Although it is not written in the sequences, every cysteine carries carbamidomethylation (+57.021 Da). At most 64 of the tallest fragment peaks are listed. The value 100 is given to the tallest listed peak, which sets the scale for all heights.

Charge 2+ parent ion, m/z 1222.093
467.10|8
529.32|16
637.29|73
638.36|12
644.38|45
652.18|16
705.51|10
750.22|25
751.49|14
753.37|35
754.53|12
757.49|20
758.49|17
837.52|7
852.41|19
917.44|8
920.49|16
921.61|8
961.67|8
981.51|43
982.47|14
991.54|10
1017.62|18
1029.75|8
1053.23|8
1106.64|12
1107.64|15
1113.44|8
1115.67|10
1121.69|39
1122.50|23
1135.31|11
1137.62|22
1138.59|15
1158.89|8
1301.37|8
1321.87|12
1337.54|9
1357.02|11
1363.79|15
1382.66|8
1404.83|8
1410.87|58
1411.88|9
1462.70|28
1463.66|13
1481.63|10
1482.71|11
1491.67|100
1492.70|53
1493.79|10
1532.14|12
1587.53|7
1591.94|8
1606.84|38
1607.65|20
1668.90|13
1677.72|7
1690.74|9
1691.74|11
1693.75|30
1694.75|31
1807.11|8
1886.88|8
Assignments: 467.10: y(3) +YER; 652.18: y(5) +GQ; 753.37: y(6) +T; 852.41: y(7) +V; 981.51: y(8) +E; 1137.62: y(10) +GV; 1491.67: y(13) +PEQ; 1606.84: y(14) +D; 1693.75: y(15) +S; 1017.62: y(18)^2 +NLL; 1115.67: y(20)^2 +PV; 637.29: b(6); 837.52: b(8) +LS; 1462.70: b(14); 1690.74: b(16) +EV; 1106.64: y(20)-H2O^2; 638.36: b(6) 13C; 754.53: y(6) 13C; 982.47: y(8) 13C; 1138.59: y(10) 13C; 1463.66: b(14) 13C; 1492.70: y(13) 13C; 1607.65: y(14) 13C; 1691.74: b(16) 13C; 1694.75: y(15) 13C
Leading candidate: [Formyl]-QGPVNLLSDPEQGVEVTGQYER
Posterior probability: 90%
Modified residues: formylation on the N-terminus
Chemical formula: C104H163N29O39
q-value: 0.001
Source protein: Inter-alpha-trypsin inhibitor heavy chain H4 (ITIH4, Q14624)
Species: Homo sapiens

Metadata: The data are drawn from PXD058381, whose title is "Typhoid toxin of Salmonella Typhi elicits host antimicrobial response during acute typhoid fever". Biological source: Homo sapiens. Conditions of this sample: material: blood plasma, immunodepleted of 14 abundant proteins. Cleaved with trypsin. The instrument in this experiment was LTQ Orbitrap Elite; ions were fragmented by CID. Expect fragment mass errors of up to 0.5 m/z.